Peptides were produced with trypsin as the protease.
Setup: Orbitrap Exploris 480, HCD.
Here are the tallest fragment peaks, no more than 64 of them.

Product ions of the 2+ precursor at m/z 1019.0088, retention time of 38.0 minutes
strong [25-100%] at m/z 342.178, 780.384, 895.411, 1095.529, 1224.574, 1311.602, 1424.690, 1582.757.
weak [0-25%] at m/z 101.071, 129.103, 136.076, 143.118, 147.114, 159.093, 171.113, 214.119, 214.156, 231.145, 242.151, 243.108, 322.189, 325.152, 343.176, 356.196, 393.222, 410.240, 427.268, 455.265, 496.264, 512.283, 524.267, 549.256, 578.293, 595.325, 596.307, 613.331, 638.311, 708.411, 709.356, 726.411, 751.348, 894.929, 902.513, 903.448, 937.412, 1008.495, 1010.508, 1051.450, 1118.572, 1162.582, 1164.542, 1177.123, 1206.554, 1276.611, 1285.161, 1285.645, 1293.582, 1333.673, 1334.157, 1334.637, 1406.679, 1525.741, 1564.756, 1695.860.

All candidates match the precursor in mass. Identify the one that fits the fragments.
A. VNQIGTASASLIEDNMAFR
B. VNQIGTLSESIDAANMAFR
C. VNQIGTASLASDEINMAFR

Choice B, VNQIGTLSESIDAANMAFR. Counting the matched b and y ions gives 13 for A, 21 for B and 13 for C.

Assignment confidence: 99%
Assignments: 101.07 [Imm-Q]; 143.12 [int IG-CO]; 171.11 [int IG]; 214.12 [b2]; 214.16 [int QI-CO]; 242.15 [int QI]; 243.11 [int NQ]; 322.19 [y2]; 325.15 [b3-NH3]; 342.18 [b3]; 356.20 [int NQI]; 393.22 [y3]; 427.27 [a4]; 455.27 [b4]; 512.28 [b5]; 524.27 [y4]; 595.33 [b6-H2O]; 596.31 [b6-NH3]; 613.33 [b6]; 638.31 [y5]; 708.41 [b7-H2O]; 709.36 [y6]; 726.41 [b7]; 780.38 [y7]; 895.41 [y8]; 903.45 [y17-H2O^2]; 1008.50 [y9]; 1010.51 [precursor-NH3^2]; 1095.53 [y10]; 1206.55 [y11-H2O]; 1224.57 [y11]; 1293.58 [y12-H2O]; 1311.60 [y12]; 1406.68 [y13-H2O]; 1424.69 [y13]; 1525.74 [y14]; 1564.76 [y15-H2O]; 1582.76 [y15]; 1695.86 [y16]